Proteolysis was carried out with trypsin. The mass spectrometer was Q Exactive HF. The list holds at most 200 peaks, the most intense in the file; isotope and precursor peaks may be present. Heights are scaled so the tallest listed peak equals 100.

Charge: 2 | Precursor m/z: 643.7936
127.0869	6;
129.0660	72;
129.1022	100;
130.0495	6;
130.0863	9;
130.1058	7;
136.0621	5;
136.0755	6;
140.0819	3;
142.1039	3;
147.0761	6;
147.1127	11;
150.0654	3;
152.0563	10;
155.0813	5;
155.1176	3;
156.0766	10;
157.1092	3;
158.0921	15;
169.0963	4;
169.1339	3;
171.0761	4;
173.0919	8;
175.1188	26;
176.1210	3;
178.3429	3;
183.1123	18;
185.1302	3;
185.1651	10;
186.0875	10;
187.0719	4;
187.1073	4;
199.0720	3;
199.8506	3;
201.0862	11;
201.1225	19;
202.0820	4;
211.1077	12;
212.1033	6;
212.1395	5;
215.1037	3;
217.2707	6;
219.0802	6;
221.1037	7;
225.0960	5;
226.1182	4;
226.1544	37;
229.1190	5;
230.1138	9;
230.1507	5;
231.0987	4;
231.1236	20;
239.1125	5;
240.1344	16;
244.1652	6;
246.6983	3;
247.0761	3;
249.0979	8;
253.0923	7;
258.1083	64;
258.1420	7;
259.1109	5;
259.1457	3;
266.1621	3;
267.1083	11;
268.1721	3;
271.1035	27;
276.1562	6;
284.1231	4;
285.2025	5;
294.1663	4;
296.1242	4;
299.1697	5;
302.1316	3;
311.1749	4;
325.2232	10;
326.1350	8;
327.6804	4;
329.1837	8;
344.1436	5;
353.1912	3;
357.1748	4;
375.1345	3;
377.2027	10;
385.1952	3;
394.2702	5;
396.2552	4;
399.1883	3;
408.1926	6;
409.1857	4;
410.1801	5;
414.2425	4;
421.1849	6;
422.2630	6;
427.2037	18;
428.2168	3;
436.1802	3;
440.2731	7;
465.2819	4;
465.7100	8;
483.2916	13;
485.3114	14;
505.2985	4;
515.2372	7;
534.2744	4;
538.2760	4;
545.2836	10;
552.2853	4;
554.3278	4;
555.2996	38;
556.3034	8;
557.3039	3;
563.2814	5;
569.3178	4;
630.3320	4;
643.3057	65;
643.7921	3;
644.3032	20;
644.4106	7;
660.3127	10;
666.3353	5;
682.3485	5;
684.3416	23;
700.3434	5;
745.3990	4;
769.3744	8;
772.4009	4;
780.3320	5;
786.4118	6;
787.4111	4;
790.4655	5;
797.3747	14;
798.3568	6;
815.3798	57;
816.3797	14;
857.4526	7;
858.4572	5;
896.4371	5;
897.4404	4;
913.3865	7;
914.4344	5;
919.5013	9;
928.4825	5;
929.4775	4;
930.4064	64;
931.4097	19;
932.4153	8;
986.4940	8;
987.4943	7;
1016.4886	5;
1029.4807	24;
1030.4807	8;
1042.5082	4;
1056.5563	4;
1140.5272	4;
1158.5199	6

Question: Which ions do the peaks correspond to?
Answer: 271.10 = y2+ +HD, 427.20 = y3+ +R, 555.30 = y4+ +K, 684.34 = y5+ +E, 815.38 = y6+ +M, 408.19 = y6++, 930.41 = y7+ +D, 465.71 = y7++, 1029.48 = y8+ +V, 515.24 = y8++, 1158.52 = y9+ +E, 129.07 = b2+ +GA, 258.11 = b3+ +E, 357.17 = b4+ +V, 1016.49 = b9+, 253.09 = y2-H2O+, 410.18 = y3-NH3+, 538.28 = y4-NH3+, 666.34 = y5-H2O+, 797.37 = y6-H2O+, 798.36 = y6-NH3+, 399.19 = y6-H2O++, 913.39 = y7-NH3+, 1140.53 = y9-H2O+, 230.11 = a3+, 329.18 = a4+, 643.79 = prec++, 326.14 = internal EVD-H2O, 344.14 = internal EVD, 414.24 = internal EKR, 422.26 = internal KRH, 545.28 = internal MEKR, 259.11 = b3+ 13C, 556.30 = y4+ 13C, 557.30 = y4+ 13C2, 816.38 = y6+ 13C, 931.41 = y7+ 13C, 932.42 = y7+ 13C2, 1030.48 = y8+ 13C

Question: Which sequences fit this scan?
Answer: GAEVDMEKRHD
Confidence in the match: 99%
Competing matches: none

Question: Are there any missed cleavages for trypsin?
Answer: After K8 and R9; 2 in total.

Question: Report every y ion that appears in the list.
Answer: y2, y3, y4, y5, y6, y7, y8 and y9.